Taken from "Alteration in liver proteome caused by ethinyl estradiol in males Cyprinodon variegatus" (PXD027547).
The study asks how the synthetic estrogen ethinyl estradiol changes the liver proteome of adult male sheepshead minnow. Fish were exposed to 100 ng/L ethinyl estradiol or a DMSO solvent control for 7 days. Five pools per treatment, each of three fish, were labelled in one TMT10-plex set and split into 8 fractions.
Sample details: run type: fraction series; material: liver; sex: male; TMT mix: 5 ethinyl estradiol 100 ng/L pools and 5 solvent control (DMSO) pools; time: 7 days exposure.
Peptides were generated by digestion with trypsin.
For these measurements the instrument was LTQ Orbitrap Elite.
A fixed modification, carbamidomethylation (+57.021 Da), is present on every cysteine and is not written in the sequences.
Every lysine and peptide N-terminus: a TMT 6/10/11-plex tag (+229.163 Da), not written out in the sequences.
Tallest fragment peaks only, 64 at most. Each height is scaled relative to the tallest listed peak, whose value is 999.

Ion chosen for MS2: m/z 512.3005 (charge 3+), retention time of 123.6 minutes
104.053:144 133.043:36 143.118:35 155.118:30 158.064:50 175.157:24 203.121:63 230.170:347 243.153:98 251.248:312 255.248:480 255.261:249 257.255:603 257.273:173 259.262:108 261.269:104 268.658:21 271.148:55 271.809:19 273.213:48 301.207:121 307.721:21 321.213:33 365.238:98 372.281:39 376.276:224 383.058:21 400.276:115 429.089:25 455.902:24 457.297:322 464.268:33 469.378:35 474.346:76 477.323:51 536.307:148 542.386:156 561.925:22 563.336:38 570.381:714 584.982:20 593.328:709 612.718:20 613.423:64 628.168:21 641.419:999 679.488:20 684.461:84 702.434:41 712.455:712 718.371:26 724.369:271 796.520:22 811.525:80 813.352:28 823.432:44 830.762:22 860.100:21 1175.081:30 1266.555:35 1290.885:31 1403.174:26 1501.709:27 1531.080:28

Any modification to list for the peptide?
No.

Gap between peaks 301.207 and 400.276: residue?
The spacing of 99.069 matches valine (V), whose residue mass is 99.068.

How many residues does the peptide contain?
Residue count: 11.

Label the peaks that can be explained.
y1 = 376.276; y2 = 536.307; y2++ = 268.658; y3 = 593.328; y4 = 724.369; y5 = 823.432; b1 = 301.207; b2 = 400.276; b3 = 457.297; b4 = 570.381; b5 = 641.419; b6 = 712.455; b7 = 811.525; a1 = 273.213; a2 = 372.281; a4 = 542.386; a5 = 613.423; a6 = 684.461; imm(M) = 104.053; imm(C(cam)) = 133.043; whole tag = 230.170

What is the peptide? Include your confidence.
AVGLAAVMGCK
Match probability: 0.99

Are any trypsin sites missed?
No missed sites.

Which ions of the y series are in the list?
y1, y2, y3, y4 and y5.

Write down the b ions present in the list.
b1, b2, b3, b4, b5, b6 and b7.

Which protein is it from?
Alcohol dehydrogenase 6 (A0A3Q2C8U0), residues 207 to 217 (shared; other genes: 3).